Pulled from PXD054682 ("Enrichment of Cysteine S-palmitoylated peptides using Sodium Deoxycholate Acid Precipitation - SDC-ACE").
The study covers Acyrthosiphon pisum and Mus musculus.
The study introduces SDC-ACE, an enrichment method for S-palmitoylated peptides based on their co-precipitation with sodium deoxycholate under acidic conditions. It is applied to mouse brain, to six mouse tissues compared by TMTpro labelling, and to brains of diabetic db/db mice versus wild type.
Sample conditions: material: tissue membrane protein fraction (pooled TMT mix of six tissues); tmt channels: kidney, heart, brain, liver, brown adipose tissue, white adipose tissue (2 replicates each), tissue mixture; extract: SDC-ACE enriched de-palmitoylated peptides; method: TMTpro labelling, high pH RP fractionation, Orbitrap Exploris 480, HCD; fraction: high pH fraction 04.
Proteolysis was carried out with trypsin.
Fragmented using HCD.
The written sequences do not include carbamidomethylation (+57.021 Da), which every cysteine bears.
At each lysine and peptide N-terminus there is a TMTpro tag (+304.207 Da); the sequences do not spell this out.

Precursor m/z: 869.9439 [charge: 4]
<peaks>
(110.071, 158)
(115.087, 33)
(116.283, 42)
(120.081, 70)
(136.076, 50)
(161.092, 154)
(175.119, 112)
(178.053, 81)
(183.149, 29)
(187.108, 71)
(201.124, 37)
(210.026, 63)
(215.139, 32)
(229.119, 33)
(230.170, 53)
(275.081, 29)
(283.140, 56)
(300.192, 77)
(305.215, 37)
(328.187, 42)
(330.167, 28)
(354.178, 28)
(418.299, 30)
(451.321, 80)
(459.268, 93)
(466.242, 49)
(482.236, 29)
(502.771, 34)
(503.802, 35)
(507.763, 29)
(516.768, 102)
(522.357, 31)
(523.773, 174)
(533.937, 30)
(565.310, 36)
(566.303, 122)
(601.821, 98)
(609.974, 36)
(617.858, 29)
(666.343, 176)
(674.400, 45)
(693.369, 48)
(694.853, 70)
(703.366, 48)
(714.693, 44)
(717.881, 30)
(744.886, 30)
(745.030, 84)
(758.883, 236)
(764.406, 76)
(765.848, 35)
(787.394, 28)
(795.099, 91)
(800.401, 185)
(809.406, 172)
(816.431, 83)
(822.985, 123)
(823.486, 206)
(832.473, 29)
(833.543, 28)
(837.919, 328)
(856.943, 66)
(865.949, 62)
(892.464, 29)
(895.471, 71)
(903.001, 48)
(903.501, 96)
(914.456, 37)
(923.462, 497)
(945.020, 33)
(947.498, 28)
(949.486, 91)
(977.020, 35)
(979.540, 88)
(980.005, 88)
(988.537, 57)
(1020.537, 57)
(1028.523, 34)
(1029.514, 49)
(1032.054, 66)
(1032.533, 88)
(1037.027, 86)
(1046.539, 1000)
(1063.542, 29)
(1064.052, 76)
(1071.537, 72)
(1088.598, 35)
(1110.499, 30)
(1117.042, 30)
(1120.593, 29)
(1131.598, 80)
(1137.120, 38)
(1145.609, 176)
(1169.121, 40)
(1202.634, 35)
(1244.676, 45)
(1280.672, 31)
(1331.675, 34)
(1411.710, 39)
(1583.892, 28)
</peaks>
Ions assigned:
175.119 y1
466.242 y3
565.310 y4
693.369 y5
764.406 y6
892.464 y7
949.486 y8
1046.539 y9
523.773 y9++
1145.609 y10
1244.676 y11
418.299 b1
895.471 b6
1032.533 b7
516.768 b7++
1131.598 b8
566.303 b8++
1202.634 b9
601.821 b9++
1331.675 b10
666.343 b10++
694.853 b11++
758.883 b12++
809.406 b13++
865.949 b14++
923.462 b15++
980.005 b16++
1037.027 b17++
1117.042 b18++
1028.523 y9-H2O
1029.514 y9-NH3
507.763 b7-H2O++
800.401 b13-H2O++
856.943 b14-H2O++
914.456 b15-H2O++
201.124 internal-VT
215.139 internal-TL
229.119 internal-LD
275.081 internal-NC
283.140 internal-PGQ
330.167 internal-TLD
354.178 internal-PGQA
482.236 internal-PGQAQ
110.071 imm. H
305.215 whole tag
Candidate sequences:
  IESSSSHVAEGQTLDLNCVVPGQAQVTW[Trp->Kynurenin]R: 90%
Elemental formula: C141[13C]7H239N41[15N]2O51S
Mass error: +4.0 ppm
Intensity explained: 59%
Backbone bonds with an ion: 23 of 28
From protein: Basement membrane-specific heparan sulfate proteoglycan core protein (Hspg2, E9PZ16)
Position in protein: 2155-2183
Precursor neutral mass: 3475.746 Da
Residues whose order the peaks leave open: E2-S6, T27-W28